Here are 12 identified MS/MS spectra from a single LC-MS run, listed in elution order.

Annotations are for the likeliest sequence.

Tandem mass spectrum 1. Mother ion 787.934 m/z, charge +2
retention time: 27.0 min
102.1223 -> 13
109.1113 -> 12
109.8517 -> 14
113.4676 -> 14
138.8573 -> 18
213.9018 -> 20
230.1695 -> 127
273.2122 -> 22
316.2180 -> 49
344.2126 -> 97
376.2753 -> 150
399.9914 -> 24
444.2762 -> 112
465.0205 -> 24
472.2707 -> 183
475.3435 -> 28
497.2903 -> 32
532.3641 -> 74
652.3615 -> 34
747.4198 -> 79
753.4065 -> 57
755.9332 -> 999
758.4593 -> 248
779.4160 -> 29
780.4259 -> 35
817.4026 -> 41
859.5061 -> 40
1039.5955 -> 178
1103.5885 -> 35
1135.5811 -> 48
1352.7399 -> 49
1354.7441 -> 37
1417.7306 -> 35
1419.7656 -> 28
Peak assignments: y1 +K(+229.16) (376.2753) | y2 +V (475.3435) | y3 +G (532.3641) | y5 +PE (758.4593) | y6 +T (859.5061) | y8 +PM(+15.99) (1103.5885) | b1 +(+229.16)-N (344.2126) | b2 +Q (472.2707) | b5 +PM(+15.99)T (817.4026) | y8-64 (1039.5955) | b4-64 (652.3615) | b5-64 (753.4065) | a1 (316.2180) | a2 (444.2762) | precursor-64^2 (755.9332) | precursor-17^2 (779.4160) | cleaved tag (230.1695)
Ranked matches:
- (+229.16)-NQPM(+15.99)TPEGVK(+229.16) (0.99)
PTMs: a TMT 6/10/11-plex tag on the N-terminus, oxidation on M4 and a TMT 6/10/11-plex tag on K10; Formula: C62[13C]8H117N15[15N]2O21S; Bond coverage: 7 of 9; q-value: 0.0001; From protein: Hydroxysteroid 17-beta dehydrogenase 4 (HSD17B4, A0ABI7YI61); Organism: Felis catus

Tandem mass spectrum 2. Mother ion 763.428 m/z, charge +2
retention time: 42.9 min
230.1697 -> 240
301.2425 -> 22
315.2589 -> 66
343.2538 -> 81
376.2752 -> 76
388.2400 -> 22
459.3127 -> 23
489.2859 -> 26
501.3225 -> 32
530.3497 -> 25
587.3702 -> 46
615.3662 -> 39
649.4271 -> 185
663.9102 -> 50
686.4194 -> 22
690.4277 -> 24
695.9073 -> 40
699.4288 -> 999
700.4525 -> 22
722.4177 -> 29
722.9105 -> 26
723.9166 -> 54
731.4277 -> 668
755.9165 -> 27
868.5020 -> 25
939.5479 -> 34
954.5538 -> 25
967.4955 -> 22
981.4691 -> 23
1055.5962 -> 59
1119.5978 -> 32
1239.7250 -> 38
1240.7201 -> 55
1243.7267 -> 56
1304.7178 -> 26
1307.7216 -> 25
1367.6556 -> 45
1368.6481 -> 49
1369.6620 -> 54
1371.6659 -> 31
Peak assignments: y1 +K(+229.16) (376.2752) | b1 +(+229.16)-I (343.2538) | b3 +TG (501.3225) | b4 +N (615.3662) | y2-64 (459.3127) | y3-64 (530.3497) | y5-64 (700.4525) | y9-64 (1119.5978) | b8-64 (939.5479) | a1 (315.2589) | a4 (587.3702) | precursor-64^2 (731.4277) | cleaved tag (230.1697)
Ranked matches:
- (+229.16)-ITGNM(+15.99)GLAM(+15.99)K(+229.16) (0.90)
PTMs: a TMT 6/10/11-plex tag on the N-terminus, oxidation on M5, oxidation on M9 and a TMT 6/10/11-plex tag on K10; Formula: C59[13C]8H118N14[15N]2O19S2; Bond coverage: 4 of 9; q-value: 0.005; From protein: Sterol carrier protein 2 (SCP2, A0ABI7ZBT2); Organism: Felis catus

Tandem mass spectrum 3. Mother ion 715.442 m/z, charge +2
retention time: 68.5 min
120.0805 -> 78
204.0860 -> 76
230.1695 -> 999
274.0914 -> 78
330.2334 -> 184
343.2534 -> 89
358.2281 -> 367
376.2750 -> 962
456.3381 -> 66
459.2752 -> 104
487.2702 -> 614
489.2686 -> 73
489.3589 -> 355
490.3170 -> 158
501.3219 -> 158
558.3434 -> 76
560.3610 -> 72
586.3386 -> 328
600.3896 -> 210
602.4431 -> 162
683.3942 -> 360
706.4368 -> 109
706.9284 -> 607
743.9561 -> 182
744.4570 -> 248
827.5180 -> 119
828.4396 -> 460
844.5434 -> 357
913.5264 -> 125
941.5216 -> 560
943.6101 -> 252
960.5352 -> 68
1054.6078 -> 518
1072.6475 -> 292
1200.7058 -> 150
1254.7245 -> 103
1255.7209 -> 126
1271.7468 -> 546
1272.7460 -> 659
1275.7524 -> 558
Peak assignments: y1 +K(+229.16) (376.2750) | y2 +I (489.3589) | y3 +L (602.4431) | y5 +QN (844.5434) | y6 +V (943.6101) | y7 +E (1072.6475) | b1 +(+229.16)-Q (358.2281) | b2 +E (487.2702) | b3 +V (586.3386) | b5 +QN (828.4396) | b6 +L (941.5216) | b7 +I (1054.6078) | y5-17 (827.5180) | a1 (330.2334) | a2 (459.2752) | a3 (558.3434) | a6 (913.5264) | precursor-18^2 (706.4368) | precursor-17^2 (706.9284) | cleaved tag (230.1695)
Ranked matches:
- (+229.16)-QEVQNLIK(+229.16) (0.99)
PTMs: a TMT 6/10/11-plex tag on the N-terminus and a TMT 6/10/11-plex tag on K8; Formula: C58[13C]8H114N14[15N]2O18; Bond coverage: 6 of 7; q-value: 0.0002; From protein: Amidohydrolase-related domain-containing protein (DPYSL3, A0ABI7Z0G8); Organism: Felis catus

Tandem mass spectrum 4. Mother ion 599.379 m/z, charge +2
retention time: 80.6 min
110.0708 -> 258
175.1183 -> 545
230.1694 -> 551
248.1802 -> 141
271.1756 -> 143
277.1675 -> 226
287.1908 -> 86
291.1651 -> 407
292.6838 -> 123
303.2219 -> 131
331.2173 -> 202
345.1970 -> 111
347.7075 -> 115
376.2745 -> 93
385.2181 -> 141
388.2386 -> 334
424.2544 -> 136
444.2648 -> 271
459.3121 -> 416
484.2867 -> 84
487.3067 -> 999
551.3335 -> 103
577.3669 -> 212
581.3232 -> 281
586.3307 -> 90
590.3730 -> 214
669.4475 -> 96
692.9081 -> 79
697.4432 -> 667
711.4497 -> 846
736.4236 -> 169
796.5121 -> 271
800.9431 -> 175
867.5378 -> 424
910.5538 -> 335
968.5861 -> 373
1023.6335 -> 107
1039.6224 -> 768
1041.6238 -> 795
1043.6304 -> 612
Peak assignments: y1 +R (175.1183) | y6 (711.4497) | y8 +GV (867.5378) | b1 +(+229.16)-T (331.2173) | b2 +G (388.2386) | b3 +V (487.3067) | b5 +PI (697.4432) | b6 +V (796.5121) | b7 +N (910.5538) | b8 +L (1023.6335) | y2-17 (271.1756) | y3-17 (385.2181) | y4-17 (484.2867) | a1 (303.2219) | a3 (459.3121) | a5 (669.4475) | precursor-18^2 (590.3730) | internal PIVN (424.2544) | cleaved tag (230.1694)
Ranked matches:
- (+229.16)-TGVPIVNLR (0.99)
PTMs: a TMT 6/10/11-plex tag on the N-terminus; Formula: C51[13C]4H97N14[15N]O14; Bond coverage: 7 of 8; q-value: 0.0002; From protein: Thrombospondin-like N-terminal domain-containing protein (COL18A1, A0ABI7ZPG2); Organism: Felis catus

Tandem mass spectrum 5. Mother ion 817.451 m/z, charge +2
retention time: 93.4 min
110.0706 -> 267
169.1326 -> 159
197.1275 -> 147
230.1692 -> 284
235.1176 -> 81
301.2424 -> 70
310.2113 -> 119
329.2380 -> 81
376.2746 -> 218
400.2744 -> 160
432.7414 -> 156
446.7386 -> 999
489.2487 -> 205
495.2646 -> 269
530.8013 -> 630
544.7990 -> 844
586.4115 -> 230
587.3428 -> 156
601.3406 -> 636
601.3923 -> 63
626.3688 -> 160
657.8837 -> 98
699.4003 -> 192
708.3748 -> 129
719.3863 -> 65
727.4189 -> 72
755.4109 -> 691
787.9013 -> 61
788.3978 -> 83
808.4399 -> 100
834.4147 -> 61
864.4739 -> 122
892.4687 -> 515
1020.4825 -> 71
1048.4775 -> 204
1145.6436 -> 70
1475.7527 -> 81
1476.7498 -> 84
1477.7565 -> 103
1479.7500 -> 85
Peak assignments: y1 +K(+229.16) (376.2746) | y3 +PL (586.4115) | y8 (1145.6436) | b3 +(+229.16)-SGD (489.2487) | b6 +LGE (788.3978) | b8 +ME (1048.4775) | a8 (1020.4825) | precursor-18^2 (808.4399) | cleaved tag (230.1692)
Ranked matches:
- (+229.16)-SGDLGEMEPLK(+229.16) (0.90)
PTMs: a TMT 6/10/11-plex tag on the N-terminus and a TMT 6/10/11-plex tag on K11; Formula: C65[13C]8H122N14[15N]2O23S; Bond coverage: 4 of 10; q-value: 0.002; From protein: Catenin delta 1 (CTNND1, A0ABI8A0H2); Organism: Felis catus

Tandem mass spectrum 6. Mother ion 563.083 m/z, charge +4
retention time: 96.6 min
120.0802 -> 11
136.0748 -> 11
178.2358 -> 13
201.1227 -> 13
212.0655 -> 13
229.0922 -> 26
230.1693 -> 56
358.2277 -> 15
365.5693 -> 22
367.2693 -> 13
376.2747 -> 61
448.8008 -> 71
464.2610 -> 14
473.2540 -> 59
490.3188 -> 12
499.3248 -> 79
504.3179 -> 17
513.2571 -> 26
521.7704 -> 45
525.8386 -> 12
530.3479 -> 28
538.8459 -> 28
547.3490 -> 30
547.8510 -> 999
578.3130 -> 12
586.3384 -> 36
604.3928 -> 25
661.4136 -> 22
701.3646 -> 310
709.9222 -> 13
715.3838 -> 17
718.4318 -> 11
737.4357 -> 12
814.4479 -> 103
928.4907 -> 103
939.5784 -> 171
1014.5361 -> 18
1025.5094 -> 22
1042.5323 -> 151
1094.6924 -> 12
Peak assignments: y1 +K(+229.16) (376.2747) | y2^2 +K(+229.16) (367.2693) | y3^2 +Y (448.8008) | y4^2 +T (499.3248) | y5 +P (1094.6924) | y5^2 (547.8510) | y5^3 (365.5693) | y6^2 +I (604.3928) | y7^2 +N (661.4136) | y8^2 +N (718.4318) | b1 +(+229.16)-Q (358.2277) | b2 +D (473.2540) | b3 +L (586.3384) | b4 +D (701.3646) | b5 +I (814.4479) | b6 +N (928.4907) | b7 +N (1042.5323) | y4-18^2 (490.3188) | y5-18^2 (538.8459) | y8-17^2 (709.9222) | b7-17 (1025.5094) | a7 (1014.5361) | internal NN (229.0922) | imm. Y (136.0748) | cleaved tag (230.1693)
Ranked matches:
- (+229.16)-QDLDINNIPTYK(+229.16)K(+229.16) (0.99)
PTMs: a TMT 6/10/11-plex tag on the N-terminus, a TMT 6/10/11-plex tag on K12 and a TMT 6/10/11-plex tag on K13; Formula: C93[13C]12H172N21[15N]3O29; Bond coverage: 12 of 12; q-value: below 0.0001; From protein: Calbindin (CALB1, A0ABI7YP69); Organism: Felis catus

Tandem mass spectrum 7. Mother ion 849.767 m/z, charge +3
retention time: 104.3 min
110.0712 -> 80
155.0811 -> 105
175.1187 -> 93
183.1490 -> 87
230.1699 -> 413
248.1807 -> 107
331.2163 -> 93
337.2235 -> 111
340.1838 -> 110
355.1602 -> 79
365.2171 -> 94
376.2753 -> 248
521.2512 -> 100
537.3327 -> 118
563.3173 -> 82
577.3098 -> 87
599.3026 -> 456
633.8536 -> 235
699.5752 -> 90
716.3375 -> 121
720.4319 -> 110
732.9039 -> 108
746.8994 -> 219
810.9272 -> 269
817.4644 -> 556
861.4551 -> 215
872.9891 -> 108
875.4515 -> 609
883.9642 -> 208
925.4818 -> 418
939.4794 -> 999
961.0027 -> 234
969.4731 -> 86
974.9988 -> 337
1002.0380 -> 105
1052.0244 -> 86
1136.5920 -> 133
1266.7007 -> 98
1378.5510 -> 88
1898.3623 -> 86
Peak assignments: y6 (599.3026) | b4 (716.3375) | b8^2 (577.3098) | b9 +L (1266.7007) | b9^2 (633.8536) | b11^2 +PE (746.8994) | b12^2 +Q (810.9272) | b13^2 +E (875.4515) | b14^2 +Q (939.4794) | b15^2 +A (974.9988) | b17^2 +PG (1052.0244) | b8-17 (1136.5920) | a1 (331.2163) | internal PG (155.0811) | internal LPE (340.1838) | internal PEQ (355.1602) | internal PGPL (365.2171) | cleaved tag (230.1699)
Ranked matches:
- (+229.16)-ENQDRPLALPEQEQAPGPLES (0.90)
PTMs: a TMT 6/10/11-plex tag on the N-terminus; Formula: C106[13C]4H176N29[15N]O39; Bond coverage: 9 of 20; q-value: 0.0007; From protein: Apolipoprotein A-IV (APOA4, M3W955); Organism: Felis catus

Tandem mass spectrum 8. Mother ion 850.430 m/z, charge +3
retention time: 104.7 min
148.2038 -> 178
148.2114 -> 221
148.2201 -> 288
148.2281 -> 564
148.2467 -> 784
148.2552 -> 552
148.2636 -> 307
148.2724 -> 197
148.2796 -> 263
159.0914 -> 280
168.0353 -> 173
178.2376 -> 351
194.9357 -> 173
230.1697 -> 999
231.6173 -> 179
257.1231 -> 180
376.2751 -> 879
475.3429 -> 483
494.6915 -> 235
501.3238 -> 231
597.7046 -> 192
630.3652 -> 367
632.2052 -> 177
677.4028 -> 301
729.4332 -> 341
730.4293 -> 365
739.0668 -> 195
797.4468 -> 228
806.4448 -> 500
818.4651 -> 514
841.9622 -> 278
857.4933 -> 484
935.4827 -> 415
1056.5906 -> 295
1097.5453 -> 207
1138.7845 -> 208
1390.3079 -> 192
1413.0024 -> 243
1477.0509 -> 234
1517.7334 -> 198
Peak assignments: y1 +K(+229.16) (376.2751) | y2 +V (475.3429) | y4 +SD (677.4028) | y5 +E (806.4448) | y6 +E (935.4827) | b4 (630.3652) | b5 +V (729.4332) | b6 +Q (857.4933) | b9 +AGA (1056.5906) | a3 (501.3238) | internal QAG (257.1231) | imm. W (159.0914) | cleaved tag (230.1697)
Ranked matches:
- (+229.16)-VEATVQAGAGEGEWEESDVK(+229.16) (0.90)
PTMs: a TMT 6/10/11-plex tag on the N-terminus and a TMT 6/10/11-plex tag on K20; Formula: C104[13C]8H175N25[15N]2O40; Bond coverage: 9 of 19; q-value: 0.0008; From protein: AHNAK nucleoprotein (AHNAK, A0ABI8ARF9); Organism: Felis catus

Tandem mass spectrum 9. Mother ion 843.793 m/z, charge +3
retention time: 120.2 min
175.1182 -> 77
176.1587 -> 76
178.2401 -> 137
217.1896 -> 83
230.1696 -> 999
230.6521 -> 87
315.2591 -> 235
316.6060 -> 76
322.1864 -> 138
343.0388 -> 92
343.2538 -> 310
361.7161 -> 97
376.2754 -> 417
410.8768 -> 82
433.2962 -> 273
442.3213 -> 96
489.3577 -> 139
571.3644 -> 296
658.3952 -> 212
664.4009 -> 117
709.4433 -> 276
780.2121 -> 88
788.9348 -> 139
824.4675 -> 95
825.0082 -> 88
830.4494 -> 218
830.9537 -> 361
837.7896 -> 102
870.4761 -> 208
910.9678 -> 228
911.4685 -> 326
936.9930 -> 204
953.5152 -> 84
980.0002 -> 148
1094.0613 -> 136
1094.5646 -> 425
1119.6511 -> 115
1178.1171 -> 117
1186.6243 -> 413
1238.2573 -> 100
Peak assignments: y1 +K(+229.16) (376.2754) | y2 +G (433.2962) | y4 +YL (709.4433) | y5 +D (824.4675) | y6 +E (953.5152) | y10^2 (830.4494) | y13^2 +SPD (980.0002) | y15^2 +VE (1094.0613) | b1 +(+229.16)-I (343.2538) | b2 +V (442.3213) | b3 +E (571.3644) | b4 +S (658.3952) | b6 +PD (870.4761) | b10^2 (788.9348) | b12^2 +ED (910.9678) | a1 (315.2591) | precursor-18^3 (837.7896) | cleaved tag (230.1696) | y10^2 M+1 (830.9537) | b12^2 M+1 (911.4685)
Ranked matches:
- (+229.16)-IVESPDFSK(+229.16)DEDYLGK(+229.16) (0.99)
PTMs: a TMT 6/10/11-plex tag on the N-terminus, a TMT 6/10/11-plex tag on K9 and a TMT 6/10/11-plex tag on K16; Formula: C106[13C]12H184N21[15N]3O36; Bond coverage: 10 of 15; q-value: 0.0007; From protein: DDHD domain-containing protein (SEC23IP, A0ABI7X0V6); Organism: Felis catus

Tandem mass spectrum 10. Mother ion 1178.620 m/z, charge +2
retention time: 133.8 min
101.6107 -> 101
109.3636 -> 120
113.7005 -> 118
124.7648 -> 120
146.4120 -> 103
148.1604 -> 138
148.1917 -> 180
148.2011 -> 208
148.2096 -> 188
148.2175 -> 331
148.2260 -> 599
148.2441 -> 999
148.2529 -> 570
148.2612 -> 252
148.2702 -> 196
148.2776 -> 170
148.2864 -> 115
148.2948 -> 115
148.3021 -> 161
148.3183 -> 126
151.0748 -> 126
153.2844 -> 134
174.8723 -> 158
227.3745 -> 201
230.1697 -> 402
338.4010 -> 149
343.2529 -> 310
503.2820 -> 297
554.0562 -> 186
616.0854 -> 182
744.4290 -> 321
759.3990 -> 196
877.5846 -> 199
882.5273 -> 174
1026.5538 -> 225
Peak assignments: y7 (759.3990) | y10 +GPL (1026.5538) | b1 +(+229.16)-L (343.2529) | b2 +C(+57.02) (503.2820) | b4 +IQ (744.4290) | cleaved tag (230.1697)
Ranked matches:
- (+229.16)-LC(+57.02)IQQGQLC(+57.02)GPLPSLAESR (0.90)
PTMs: a TMT 6/10/11-plex tag on the N-terminus, carbamidomethylation on C2 and carbamidomethylation on C9; Formula: C97[13C]4H171N28[15N]O31S2; Bond coverage: 5 of 18; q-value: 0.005; From protein: Nicotinate phosphoribosyltransferase (NAPRT, A0ABI7VUL0); Organism: Felis catus

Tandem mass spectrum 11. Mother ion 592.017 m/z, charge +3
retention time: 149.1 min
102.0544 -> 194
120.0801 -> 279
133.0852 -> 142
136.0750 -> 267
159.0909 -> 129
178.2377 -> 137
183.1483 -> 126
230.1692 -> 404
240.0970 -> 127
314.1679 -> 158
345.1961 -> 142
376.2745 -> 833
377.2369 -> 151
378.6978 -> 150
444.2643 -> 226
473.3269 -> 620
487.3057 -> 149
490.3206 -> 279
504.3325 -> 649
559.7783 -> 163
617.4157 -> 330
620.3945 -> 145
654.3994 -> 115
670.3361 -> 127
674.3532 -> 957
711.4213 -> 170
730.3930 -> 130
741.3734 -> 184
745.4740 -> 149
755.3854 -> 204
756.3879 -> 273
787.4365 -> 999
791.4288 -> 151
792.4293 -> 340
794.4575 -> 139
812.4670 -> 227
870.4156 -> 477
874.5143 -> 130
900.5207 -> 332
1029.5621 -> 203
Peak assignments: y1 +K(+229.16) (376.2745) | y2 +Q (504.3325) | y3 +L (617.4157) | y4 +Q (745.4740) | y5 +E (874.5143) | b4 (674.3532) | b5 +L (787.4365) | b6 +I (900.5207) | b7 +E (1029.5621) | y2-17 (487.3057) | imm. E (102.0544) | cleaved tag (230.1692)
Ranked matches:
- (+229.16)-ELSDLIEQLQK(+229.16) (0.99)
PTMs: a TMT 6/10/11-plex tag on the N-terminus and a TMT 6/10/11-plex tag on K11; Formula: C73[13C]8H138N16[15N]2O25; Bond coverage: 7 of 10; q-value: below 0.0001; From protein: Periplakin (PPL, A0ABI7WEE3); Organism: Felis catus

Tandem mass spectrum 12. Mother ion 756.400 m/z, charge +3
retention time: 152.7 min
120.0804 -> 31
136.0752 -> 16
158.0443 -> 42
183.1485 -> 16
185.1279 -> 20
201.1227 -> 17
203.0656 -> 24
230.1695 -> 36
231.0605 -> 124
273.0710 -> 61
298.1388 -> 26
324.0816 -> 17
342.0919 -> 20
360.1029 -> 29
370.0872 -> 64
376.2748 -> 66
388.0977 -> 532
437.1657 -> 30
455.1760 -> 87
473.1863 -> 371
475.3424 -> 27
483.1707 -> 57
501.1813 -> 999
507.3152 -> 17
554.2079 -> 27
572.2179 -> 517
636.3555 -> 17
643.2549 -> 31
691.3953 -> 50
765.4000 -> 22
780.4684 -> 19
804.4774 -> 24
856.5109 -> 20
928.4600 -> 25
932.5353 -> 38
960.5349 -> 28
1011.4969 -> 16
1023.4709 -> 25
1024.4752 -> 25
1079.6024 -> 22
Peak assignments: y1 +K(+229.16) (376.2748) | y2 +M (507.3152) | y3 +E (636.3555) | y4 +E (765.4000) | y5 +Y (928.4600) | b4 (691.3953) | b5 +I (804.4774) | b6 +Q (932.5353) | b7 +F (1079.6024) | y6-64 (1011.4969) | imm. F (120.0804) | imm. Y (136.0752) | cleaved tag (230.1695)
Ranked matches:
- (+229.16)-SLFNIQFLM(+15.99)YEEMK(+229.16) (0.90)
PTMs: a TMT 6/10/11-plex tag on the N-terminus, oxidation on M9 and a TMT 6/10/11-plex tag on K14; Formula: C99[13C]8H165N19[15N]2O28S2; Bond coverage: 9 of 13; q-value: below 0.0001; From protein: Sulfotransferase (LOC101091113, A0ABI7XJ22); Organism: Felis catus

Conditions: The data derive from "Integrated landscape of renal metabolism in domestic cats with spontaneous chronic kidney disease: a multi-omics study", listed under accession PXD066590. The material is from Felis catus. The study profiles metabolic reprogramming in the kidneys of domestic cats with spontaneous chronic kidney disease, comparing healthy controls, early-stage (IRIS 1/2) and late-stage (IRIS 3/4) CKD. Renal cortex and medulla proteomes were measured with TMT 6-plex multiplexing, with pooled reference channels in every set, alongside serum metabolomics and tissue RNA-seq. Sample conditions: material: kidney cortex. Enzymatic digestion was performed using trypsin. Acquisition instrument: Orbitrap Fusion Lumos.